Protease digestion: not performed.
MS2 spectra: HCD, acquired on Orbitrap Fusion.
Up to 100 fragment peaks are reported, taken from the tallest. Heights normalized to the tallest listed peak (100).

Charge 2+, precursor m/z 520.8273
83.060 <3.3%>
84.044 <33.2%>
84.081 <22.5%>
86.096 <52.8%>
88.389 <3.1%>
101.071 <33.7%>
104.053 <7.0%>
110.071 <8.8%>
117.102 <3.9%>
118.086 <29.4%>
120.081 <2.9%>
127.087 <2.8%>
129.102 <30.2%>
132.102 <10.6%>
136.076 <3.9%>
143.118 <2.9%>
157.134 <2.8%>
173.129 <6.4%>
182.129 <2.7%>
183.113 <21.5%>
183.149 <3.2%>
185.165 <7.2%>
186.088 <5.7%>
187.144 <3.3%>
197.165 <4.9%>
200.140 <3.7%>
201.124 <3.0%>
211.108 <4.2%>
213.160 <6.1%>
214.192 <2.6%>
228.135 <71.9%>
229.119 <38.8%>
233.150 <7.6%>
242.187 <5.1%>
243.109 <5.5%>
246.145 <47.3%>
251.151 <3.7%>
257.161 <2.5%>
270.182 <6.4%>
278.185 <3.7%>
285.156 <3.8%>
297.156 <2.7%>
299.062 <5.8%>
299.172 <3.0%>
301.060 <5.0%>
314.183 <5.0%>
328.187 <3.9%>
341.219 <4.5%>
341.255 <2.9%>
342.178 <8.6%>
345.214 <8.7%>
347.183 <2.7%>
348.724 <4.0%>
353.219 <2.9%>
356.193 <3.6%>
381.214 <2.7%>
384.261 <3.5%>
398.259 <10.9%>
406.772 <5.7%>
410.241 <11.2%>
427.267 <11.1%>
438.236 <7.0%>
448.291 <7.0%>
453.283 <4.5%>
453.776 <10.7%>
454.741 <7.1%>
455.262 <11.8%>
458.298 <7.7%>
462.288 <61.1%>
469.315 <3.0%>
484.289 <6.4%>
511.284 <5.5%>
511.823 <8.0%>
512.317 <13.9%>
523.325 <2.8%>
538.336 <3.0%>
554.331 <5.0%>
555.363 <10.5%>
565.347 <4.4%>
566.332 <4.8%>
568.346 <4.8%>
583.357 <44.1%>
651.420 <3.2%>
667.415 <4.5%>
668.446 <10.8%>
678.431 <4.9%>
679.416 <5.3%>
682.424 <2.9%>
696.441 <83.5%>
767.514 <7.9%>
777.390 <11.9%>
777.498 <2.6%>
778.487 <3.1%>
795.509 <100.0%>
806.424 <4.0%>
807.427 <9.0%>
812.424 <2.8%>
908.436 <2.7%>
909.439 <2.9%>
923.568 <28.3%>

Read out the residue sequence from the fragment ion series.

The precursor has m/z 520.8273 and charge 2+, which gives a neutral mass of 1039.640 Da.

The y ions, taken from the C-terminus, build up from water plus a proton (19.018):
y1 118.086: +99.068 = V
y2 246.145: +128.059 = Q
y3 345.214: +99.069 = V
y4 458.298: +113.084 = L/I
What is left from the last y ion to MH+: 582.35 = an open gap

b-ion series, N-terminus onward, starting at 1.007 (a proton):
b2 242.187: +241.180 = a gap, perhaps K + L/I
b4 427.267: +185.080 = a gap, perhaps A + N, or G + Q
b5 484.289: +57.022 = G
b6 583.357: +99.068 = V
b7 696.441: +113.084 = L/I
b8 795.509: +99.068 = V
b9 923.568: +128.059 = Q
Last b ion to whole peptide (MH+, less water): 99.07 = V

These steps get as far as {241.180}{185.080}GVLVQV, leaving the gaps open. L = Leu or Ile.

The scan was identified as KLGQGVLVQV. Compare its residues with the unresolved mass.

Gap 241.180 -> KL (241.179)
Gap 185.080 -> GQ (185.080)
Its calculated mass is 1039.639 Da, and the precursor gives 1039.640.

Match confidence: very high, 99%
Fragment annotation: 84.044 (immonium Q-NH3), 84.081 (immonium K-NH3), 86.096 (immonium L/I), 101.071 (immonium Q), 118.086 (y1), 185.165 (internal-VL-CO), 186.088 (internal-GQ), 213.160 (internal-VL), 214.192 (a2), 228.135 (y2-H2O), 229.119 (y2-NH3), 242.187 (b2), 243.109 (internal-GQG), 246.145 (y2), 270.182 (internal-GVL), 285.156 (internal-QGV), 299.172 (internal-LGQ), 328.187 (y3-NH3), 341.219 (internal-LVQ), 342.178 (internal-GQGV), 345.214 (y3), 348.724 (b7++), 356.193 (internal-LGQG), 398.259 (b8++), 410.241 (b4-NH3), 427.267 (b4), 453.283 (b9-H2O++), 453.776 (b9-NH3++), 458.298 (y4), 462.288 (b9++), 484.289 (b5), 511.823 (precursor-H2O++), 512.317 (precursor-NH3++), 555.363 (a6), 565.347 (b6-H2O), 566.332 (b6-NH3), 583.357 (b6), 668.446 (a7), 678.431 (b7-H2O), 679.416 (b7-NH3), 696.441 (b7), 767.514 (a8), 777.498 (b8-H2O), 778.487 (b8-NH3), 795.509 (b8), 923.568 (b9)